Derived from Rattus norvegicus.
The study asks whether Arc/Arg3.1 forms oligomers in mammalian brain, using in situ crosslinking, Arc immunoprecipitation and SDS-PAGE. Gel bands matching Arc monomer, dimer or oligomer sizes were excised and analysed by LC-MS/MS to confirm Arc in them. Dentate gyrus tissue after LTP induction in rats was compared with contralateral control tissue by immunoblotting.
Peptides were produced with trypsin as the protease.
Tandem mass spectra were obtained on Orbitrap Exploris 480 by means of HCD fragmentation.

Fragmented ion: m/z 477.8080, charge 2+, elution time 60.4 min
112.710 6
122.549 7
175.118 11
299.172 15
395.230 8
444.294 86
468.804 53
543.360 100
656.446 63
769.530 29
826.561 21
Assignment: QGLLVGIVR, 0.99
Mods: none | Molecular formula: C43H79N13O11 | Mass error: -0.8 ppm | Backbone bonds with an ion: 5 of 8 | Protein's organism: Rattus norvegicus
Marked peaks: 175.12 -> y1 | 299.17 -> b3 | 395.23 -> b4-NH3 | 444.29 -> y4 | 468.80 -> parent-H2O²⁺ | 543.36 -> y5 | 656.45 -> y6 | 769.53 -> y7